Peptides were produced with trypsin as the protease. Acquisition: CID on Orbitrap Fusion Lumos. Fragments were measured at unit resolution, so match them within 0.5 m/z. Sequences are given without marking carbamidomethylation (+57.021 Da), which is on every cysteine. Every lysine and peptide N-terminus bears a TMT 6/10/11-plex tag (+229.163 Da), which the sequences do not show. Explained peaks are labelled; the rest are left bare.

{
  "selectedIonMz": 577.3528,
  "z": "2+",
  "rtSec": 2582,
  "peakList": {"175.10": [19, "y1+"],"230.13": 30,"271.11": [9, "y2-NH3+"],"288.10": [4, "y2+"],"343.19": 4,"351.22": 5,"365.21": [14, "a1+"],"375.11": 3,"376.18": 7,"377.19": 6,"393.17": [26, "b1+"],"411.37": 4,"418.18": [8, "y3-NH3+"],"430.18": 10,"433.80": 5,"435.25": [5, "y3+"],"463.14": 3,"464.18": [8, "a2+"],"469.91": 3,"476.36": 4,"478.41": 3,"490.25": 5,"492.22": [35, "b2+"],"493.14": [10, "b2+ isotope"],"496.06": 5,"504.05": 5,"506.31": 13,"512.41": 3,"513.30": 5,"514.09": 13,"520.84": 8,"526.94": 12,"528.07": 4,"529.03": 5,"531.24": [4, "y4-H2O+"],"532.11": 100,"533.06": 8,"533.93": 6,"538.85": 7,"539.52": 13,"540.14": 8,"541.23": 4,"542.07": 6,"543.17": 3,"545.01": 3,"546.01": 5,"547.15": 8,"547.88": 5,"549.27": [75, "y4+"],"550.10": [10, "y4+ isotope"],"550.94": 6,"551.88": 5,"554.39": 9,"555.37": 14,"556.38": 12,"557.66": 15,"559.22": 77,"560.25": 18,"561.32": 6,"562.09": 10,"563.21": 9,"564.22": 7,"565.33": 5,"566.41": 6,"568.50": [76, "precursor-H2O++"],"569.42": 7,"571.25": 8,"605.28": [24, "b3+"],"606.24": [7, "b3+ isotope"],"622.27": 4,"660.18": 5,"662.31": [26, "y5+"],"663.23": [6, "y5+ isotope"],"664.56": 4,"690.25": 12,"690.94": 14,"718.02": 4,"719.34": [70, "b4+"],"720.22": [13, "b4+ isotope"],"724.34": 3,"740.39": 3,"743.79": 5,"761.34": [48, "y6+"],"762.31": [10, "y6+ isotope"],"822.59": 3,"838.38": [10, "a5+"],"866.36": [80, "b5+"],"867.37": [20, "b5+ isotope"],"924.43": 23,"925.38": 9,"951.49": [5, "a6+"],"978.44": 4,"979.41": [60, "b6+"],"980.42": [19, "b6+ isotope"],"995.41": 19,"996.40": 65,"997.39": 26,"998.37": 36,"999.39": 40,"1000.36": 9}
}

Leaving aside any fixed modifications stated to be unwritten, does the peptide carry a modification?
No, none to report.

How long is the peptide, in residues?
7 residues.

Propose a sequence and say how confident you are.
YVLNFLR, firm, 99%

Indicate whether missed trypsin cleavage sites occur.
No.